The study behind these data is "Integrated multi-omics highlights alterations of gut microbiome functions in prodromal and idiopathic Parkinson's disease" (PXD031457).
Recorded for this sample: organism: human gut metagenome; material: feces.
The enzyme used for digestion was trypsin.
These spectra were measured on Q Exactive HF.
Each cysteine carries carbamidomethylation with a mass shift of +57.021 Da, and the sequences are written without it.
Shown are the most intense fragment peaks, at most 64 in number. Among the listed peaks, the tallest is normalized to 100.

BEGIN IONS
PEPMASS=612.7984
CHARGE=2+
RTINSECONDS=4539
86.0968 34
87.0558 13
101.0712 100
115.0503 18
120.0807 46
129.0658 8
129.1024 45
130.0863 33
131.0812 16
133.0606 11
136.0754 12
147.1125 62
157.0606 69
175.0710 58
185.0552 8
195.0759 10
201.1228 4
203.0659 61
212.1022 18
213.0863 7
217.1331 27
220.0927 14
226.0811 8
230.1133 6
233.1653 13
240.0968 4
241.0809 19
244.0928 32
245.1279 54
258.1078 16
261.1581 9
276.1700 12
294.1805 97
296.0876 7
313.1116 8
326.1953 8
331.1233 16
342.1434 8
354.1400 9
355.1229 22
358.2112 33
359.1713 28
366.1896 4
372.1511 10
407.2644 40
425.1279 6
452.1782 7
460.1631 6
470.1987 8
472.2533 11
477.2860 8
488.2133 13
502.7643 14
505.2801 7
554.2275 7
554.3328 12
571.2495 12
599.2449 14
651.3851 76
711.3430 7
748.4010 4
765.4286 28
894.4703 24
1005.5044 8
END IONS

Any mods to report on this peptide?
None to report.

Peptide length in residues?
A total of 10 residues.

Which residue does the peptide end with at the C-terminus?
Lysine (K).

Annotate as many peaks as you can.
- 86.0968: Imm-L/I
- 87.0558: Imm-N
- 101.0712: Imm-Q
- 120.0807: Imm-F
- 129.1024: y1-H2O
- 130.0863: y1-NH3
- 147.1125: y1
- 175.0710: a2
- 185.0552: b2-H2O
- 203.0659: b2
- 212.1022: internal NP
- 217.1331: internal PF-CO
- 230.1133: internal QE-CO
- 233.1653: internal FI-CO
- 240.0968: internal QE-H2O
- 244.0928: internal DQ
- 245.1279: internal PF
- 258.1078: internal QE
- 261.1581: internal FI
- 276.1700: y2-H2O
- 294.1805: y2
- 313.1116: b3-H2O
- 326.1953: y5++
- 331.1233: b3
- 354.1400: internal QEN-H2O
- 358.2112: internal PFI
- 359.1713: internal NPF
- 372.1511: internal QEN
- 407.2644: y3
- 460.1631: b4
- 472.2533: internal NPFI
- 488.2133: internal ENPF
- 502.7643: y8-H2O++
- 505.2801: internal PFIF
- 554.3328: y4
- 651.3851: y5
- 748.4010: y6-NH3
- 765.4286: y6
- 894.4703: y7
- 1005.5044: y8-NH3

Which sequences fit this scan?
SDQENPFIFK
Probability: 0.99

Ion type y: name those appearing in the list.
y1, y2, y3, y4, y5, y6 and y7.

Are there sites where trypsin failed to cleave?
Missed cleavages: none.

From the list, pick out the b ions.
b2, b3 and b4.

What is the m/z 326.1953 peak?
m/z 326.1953 corresponds to y5++, i.e. the last 5 residues (PFIFK), charge 2+.